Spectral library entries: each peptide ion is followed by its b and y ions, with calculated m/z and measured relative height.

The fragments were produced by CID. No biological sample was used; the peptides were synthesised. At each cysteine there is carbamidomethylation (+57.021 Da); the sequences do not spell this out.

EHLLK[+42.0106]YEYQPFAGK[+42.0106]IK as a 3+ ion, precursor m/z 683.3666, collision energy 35
260.197 ... 2 <y2+>; 353.218 ... 1 <y6++>; 401.745 ... 38 <y7++>; 413.727 ... 1 <b6++>; 430.302 ... 2 <y3+>; 465.774 ... 5 <y8++>;
478.248 ... 8 <b7++>; 487.324 ... 11 <y4+>; 493.277 ... 2 <b4+>; 547.306 ... 6 <y9++>; 558.361 ... 10 <y5+>; 559.779 ... 22 <b8++>;
611.827 ... 5 <y10++>; 623.809 ... 54 <b9++>; 663.382 ... 14 <b5+>; 672.335 ... 5 <b10++>; 693.359 ... 1 <y11++>; 705.429 ... 6 <y6+>;
745.869 ... 4 <b11++>; 778.411 ... 2 <y12++>; 781.388 ... 11 <b12++>; 802.482 ... 100 <y7+>; 809.899 ... 3 <b13++>; 826.446 ... 8 <b6+>;
894.951 ... 5 <b14++>; 930.541 ... 9 <y8+>; 951.493 ... 9 <b15++>; 955.488 ... 16 <b7+>; 1093.604 ... 4 <y9+>; 1118.552 ... 7 <b8+>;
1246.610 ... 18 <b9+>

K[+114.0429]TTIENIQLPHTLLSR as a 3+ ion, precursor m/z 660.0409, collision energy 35
244.663 ... 2 <y4++>; 262.151 ... 3 <y2+>; 344.193 ... 15 <b2+>; 363.716 ... 12 <y6++>; 375.235 ... 7 <y3+>; 401.209 ... 8 <b6++>;
412.243 ... 28 <y7++>; 445.241 ... 8 <b3+>; 457.751 ... 9 <b7++>; 468.785 ... 7 <y8++>; 488.319 ... 8 <y4+>; 521.780 ... 7 <b8++>;
532.814 ... 5 <y9++>; 558.325 ... 15 <b4+>; 578.322 ... 11 <b9++>; 589.367 ... 33 <y5+>; 626.848 ... 3 <b10++>; 646.378 ... 21 <y11++>;
687.367 ... 10 <b5+>; 695.378 ... 7 <b11++>; 710.899 ... 23 <y12++>; 726.426 ... 10 <y6+>; 745.902 ... 7 <b12++>; 767.441 ... 31 <y13++>;
801.410 ... 18 <b6+>; 802.444 ... 9 <b13++>; 817.965 ... 57 <y14++>; 823.478 ... 100 <y7+>; 858.986 ... 8 <b14++>; 868.489 ... 21 <y15++>;
902.502 ... 3 <b15++>; 914.494 ... 6 <b7+>; 936.562 ... 24 <y8+>; 1042.553 ... 10 <b8+>; 1064.621 ... 12 <y9+>; 1155.637 ... 11 <b9+>;
1177.705 ... 2 <y10+>; 1291.748 ... 1 <y11+>

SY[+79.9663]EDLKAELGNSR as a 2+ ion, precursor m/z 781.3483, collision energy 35
262.151 ... 3 <y2+>; 331.069 ... 18 <b2+>; 373.693 ... 1 <y7++>; 376.194 ... 3 <y3+>; 408.662 ... 1 <b6++>; 433.215 ... 29 <y4+>;
437.741 ... 2 <y8++>; 444.181 ... 1 <b7++>; 460.112 ... 16 <b3+>; 494.283 ... 5 <y9++>; 546.299 ... 43 <y5+>; 551.796 ... 3 <y10++>;
575.138 ... 55 <b4+>; 593.755 ... 2 <b10++>; 616.318 ... 14 <y11++>; 650.776 ... 1 <b11++>; 675.342 ... 48 <y6+>; 688.223 ... 24 <b5+>;
694.292 ... 1 <b12++>; 737.832 ... 4 <y12++>; 746.379 ... 100 <y7+>; 816.318 ... 6 <b6+>; 874.474 ... 51 <y8+>; 887.355 ... 10 <b7+>;
987.558 ... 59 <y9+>; 1016.397 ... 24 <b8+>; 1102.585 ... 14 <y10+>; 1129.481 ... 18 <b9+>; 1186.503 ... 3 <b10+>; 1231.628 ... 3 <y11+>;
1300.546 ... 3 <b11+>; 1387.578 ... 2 <b12+>

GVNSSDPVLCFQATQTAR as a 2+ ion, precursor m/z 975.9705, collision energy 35
347.204 ... 7 <y3+>; 358.172 ... 2 <b4+>; 445.204 ... 6 <b5+>; 475.262 ... 9 <y4+>; 541.756 ... 10 <y9++>; 560.231 ... 10 <b6+>;
576.310 ... 41 <y5+>; 647.347 ... 22 <y6+>; 657.284 ... 1 <b7+>; 696.359 ... 12 <y12++>; 753.872 ... 2 <y13++>; 756.352 ... 19 <b8+>;
775.406 ... 97 <y7+>; 797.388 ... 4 <y14++>; 840.904 ... 3 <y15++>; 869.436 ... 28 <b9+>; 897.926 ... 13 <y16++>; 922.474 ... 36 <y8+>;
947.460 ... 9 <y17++>; 1029.467 ... 15 <b10+>; 1082.505 ... 63 <y9+>; 1176.535 ... 17 <b11+>; 1195.589 ... 51 <y10+>; 1294.657 ... 4 <y11+>;
1304.594 ... 19 <b12+>; 1375.631 ... 25 <b13+>; 1391.710 ... 100 <y12+>; 1476.679 ... 6 <b14+>; 1506.737 ... 22 <y13+>; 1593.769 ... 5 <y14+>;
1604.737 ... 9 <b15+>; 1680.801 ... 1 <y15+>; 1705.785 ... 2 <b16+>; 1776.822 ... 6 <b17+>

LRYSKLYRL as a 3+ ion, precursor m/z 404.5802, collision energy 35
132.102 ... 4 <y1+>; 135.600 ... 2 <b2++>; 226.137 ... 4 <y3++>; 270.192 ... 9 <b2+>; 282.679 ... 35 <y4++>; 288.203 ... 11 <y2+>;
324.695 ... 16 <b5++>; 346.726 ... 4 <y5++>; 381.237 ... 33 <b6++>; 390.242 ... 5 <y6++>; 433.256 ... 5 <b3+>; 451.266 ... 100 <y3+>;
471.774 ... 4 <y7++>; 520.288 ... 33 <b4+>; 540.819 ... 4 <b8++>; 549.825 ... 19 <y8++>; 564.350 ... 63 <y4+>; 648.383 ... 35 <b5+>

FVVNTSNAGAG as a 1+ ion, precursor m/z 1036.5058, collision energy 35
346.213 ... 1 <b3+>; 389.178 ... 3 <y5+>; 460.255 ... 3 <b4+>; 476.210 ... 9 <y6+>; 561.303 ... 8 <b5+>; 577.258 ... 37 <y7+>;
648.335 ... 5 <b6+>; 691.301 ... 54 <y8+>; 762.378 ... 17 <b7+>; 790.369 ... 45 <y9+>; 833.415 ... 66 <b8+>; 890.437 ... 26 <b9+>;
961.474 ... 100 <b10+>

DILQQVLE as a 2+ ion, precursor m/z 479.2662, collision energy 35
148.060 ... 20 <y1+>; 229.118 ... 5 <b2+>; 261.145 ... 35 <y2+>; 342.202 ... 7 <b3+>; 360.213 ... 11 <y3+>; 470.261 ... 100 <b4+>;
488.271 ... 14 <y4+>; 598.320 ... 14 <b5+>; 616.330 ... 7 <y5+>; 697.388 ... 45 <b6+>; 729.414 ... 8 <y6+>; 810.472 ... 66 <b7+>